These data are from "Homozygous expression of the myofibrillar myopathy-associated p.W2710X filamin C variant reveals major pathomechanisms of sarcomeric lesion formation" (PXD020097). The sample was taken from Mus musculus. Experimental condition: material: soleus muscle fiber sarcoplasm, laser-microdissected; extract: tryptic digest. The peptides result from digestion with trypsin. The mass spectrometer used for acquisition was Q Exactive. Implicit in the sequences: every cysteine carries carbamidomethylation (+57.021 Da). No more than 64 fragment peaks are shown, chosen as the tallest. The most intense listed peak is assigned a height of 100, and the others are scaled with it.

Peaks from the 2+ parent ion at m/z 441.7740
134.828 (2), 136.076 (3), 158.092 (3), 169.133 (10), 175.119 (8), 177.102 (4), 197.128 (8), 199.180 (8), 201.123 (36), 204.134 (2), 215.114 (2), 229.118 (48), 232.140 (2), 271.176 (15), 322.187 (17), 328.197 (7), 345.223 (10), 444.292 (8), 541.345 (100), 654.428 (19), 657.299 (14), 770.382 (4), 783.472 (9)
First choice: VEIPVLGR, almost certain
Modified residues: none
Molecular formula: C40H71N11O11
Error: -0.0 ppm
Matched intensity: 84%
Protein: Titin (Ttn, A2ASS6)
Location: 22874-22881
Protein's organism: Mus musculus
Measured neutral mass: 881.533 Da
Fragment assignments: y5 (541.35), b2 (229.12), a2 (201.12), y6 (654.43), y5++ (271.18), internal-PV-CO (169.13), y3 (345.22), y7 (783.47), internal-PV (197.13), y4 (444.29), y1 (175.12), y3-NH3 (328.20), y1-NH3 (158.09), y2 (232.14), y2-NH3 (215.11)